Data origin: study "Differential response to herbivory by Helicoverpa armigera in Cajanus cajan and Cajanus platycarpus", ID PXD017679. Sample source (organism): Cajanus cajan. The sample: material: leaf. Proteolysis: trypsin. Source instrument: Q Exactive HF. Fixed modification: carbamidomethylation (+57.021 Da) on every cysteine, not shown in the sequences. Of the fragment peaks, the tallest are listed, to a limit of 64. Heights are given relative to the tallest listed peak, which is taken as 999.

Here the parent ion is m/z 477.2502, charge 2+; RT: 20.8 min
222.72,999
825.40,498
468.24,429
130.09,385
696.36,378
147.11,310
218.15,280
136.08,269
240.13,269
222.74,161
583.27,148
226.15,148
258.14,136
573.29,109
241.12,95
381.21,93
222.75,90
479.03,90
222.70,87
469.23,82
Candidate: KEIDSYAK
How sure: high
Modifications: none; Molecular formula: C42H68N10O15; Calculated mass: 952.4866 Da; Precursor mass error: -0.7 ppm; Intensity explained: 69%; Backbone bonds with an ion: 7 of 7; Precursor neutral mass: 952.486 Da; Order taken from the database: none
Peaks accounted for: 130.09 y1-NH3+ | 136.08 imm(Y) | 147.11 y1+ | 218.15 y2+ | 240.13 b2-H2O+ | 241.12 b2-NH3+ | 258.14 b2+ | 381.21 y3+ | 468.24 y4+ | 469.23 b4-NH3+ | 573.29 b5+ | 583.27 y5+ | 696.36 y6+ | 825.40 y7+